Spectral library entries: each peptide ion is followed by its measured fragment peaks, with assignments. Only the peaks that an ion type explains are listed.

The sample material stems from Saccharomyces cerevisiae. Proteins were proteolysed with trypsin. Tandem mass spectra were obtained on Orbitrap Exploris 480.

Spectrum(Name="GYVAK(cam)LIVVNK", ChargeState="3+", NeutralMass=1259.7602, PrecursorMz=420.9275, mass=[129.102, 130.087, 136.076, 143.117, 147.113, 171.113, 193.097, 221.092, 227.176, 244.129, 257.162, 261.156, 326.245, 343.196, 360.225, 435.792, 459.293, 469.316, 471.312, 520.846, 572.373, 685.459, 689.398, 870.580], abundance=[31, 9, 100, 11, 15, 4, 73, 13, 2, 8, 3, 21, 5, 3, 12, 7, 13, 8, 12, 11, 10, 14, 6, 4], label=["y1-H2O", "y1-NH3", "immonium Y", "int. VA-CO", "y1", "int. VA", "a2", "b2", "int. LI", "y2-NH3", "int. AK(cam)", "y2", "int. LIV", "y3-NH3", "y3", "y7(2+)", "y4", "int. VAK(cam)L", "y8(2+)", "y9(2+)", "y5", "y6", "b6", "y7"])
Conf.: high, 90%

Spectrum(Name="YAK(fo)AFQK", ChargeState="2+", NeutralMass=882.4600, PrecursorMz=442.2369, mass=[101.071, 120.081, 129.102, 130.086, 136.076, 147.112, 200.139, 207.113, 228.135, 235.107, 257.159, 258.146, 275.171, 299.171, 375.201, 391.195, 422.239, 493.277, 649.361, 720.405], abundance=[4, 13, 39, 17, 100, 23, 4, 21, 15, 6, 4, 5, 8, 8, 6, 7, 9, 11, 21, 28], label=["immonium Q", "immonium F", "y1-H2O", "y1-NH3", "immonium Y", "y1", "int. AK(fo)-CO", "a2", "int. AK(fo)", "b2", "y2-H2O", "y2-NH3", "y2", "int. AK(fo)A", "int. K(fo)AF", "b3", "y3", "y4", "y5", "y6"])
Conf.: high, 90%

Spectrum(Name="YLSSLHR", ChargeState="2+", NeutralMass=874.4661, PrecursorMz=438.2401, mass=[110.071, 112.087, 136.076, 158.093, 173.128, 175.119, 201.124, 249.160, 256.650, 277.154, 291.162, 295.152, 300.167, 312.178, 356.709, 408.236, 425.263, 512.293, 581.317, 582.300, 599.326, 694.400, 695.381, 712.410], abundance=[4, 1, 88, 2, 1, 18, 1, 41, 2, 6, 2, 3, 2, 4, 2, 1, 3, 10, 3, 6, 100, 2, 1, 25], label=["immonium H", "immonium R-NH3", "immonium Y", "y1-NH3", "int. LS-CO", "y1", "int. LS", "a2", "y4(2+)", "b2", "y5-H2O(2+)", "y2-NH3", "y5(2+)", "y2", "y6(2+)", "y3-NH3", "y3", "y4", "y5-H2O", "y5-NH3", "y5", "y6-H2O", "y6-NH3", "y6"])
Conf.: very high, 99%